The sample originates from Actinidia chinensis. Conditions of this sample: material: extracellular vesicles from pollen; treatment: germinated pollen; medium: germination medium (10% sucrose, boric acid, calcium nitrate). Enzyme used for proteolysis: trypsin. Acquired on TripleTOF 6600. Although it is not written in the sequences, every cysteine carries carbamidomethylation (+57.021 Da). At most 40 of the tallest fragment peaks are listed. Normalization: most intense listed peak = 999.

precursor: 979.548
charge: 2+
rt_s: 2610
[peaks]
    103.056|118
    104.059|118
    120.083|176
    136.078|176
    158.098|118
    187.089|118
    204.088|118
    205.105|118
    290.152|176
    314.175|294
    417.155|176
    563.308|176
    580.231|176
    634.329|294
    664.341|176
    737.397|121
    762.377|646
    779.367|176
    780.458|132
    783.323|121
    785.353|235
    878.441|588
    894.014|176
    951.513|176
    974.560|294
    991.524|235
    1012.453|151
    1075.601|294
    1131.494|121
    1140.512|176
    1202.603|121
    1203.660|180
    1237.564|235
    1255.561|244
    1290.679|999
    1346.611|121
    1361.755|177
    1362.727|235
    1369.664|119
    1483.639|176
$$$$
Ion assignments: 563.308 -> y5, 634.329 -> y6 +A, 974.560 -> y10, 1075.601 -> y11 +T, 1203.660 -> y12 +Q, 1290.679 -> y13 +S, 1361.755 -> y14 +A, 314.175 -> b3 +ELA
Top hit: ELALGLASQTVLGAASMVAR
Conf.: highly likely
Chemical formula: C84H148N24O27S
Monoisotopic mass: 1957.0666 Da
Bond coverage: 8 of 19
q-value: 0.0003
From protein: Pyrroline-5-carboxylate reductase (CEY00_Acc23110, O04016)
Location: 207-226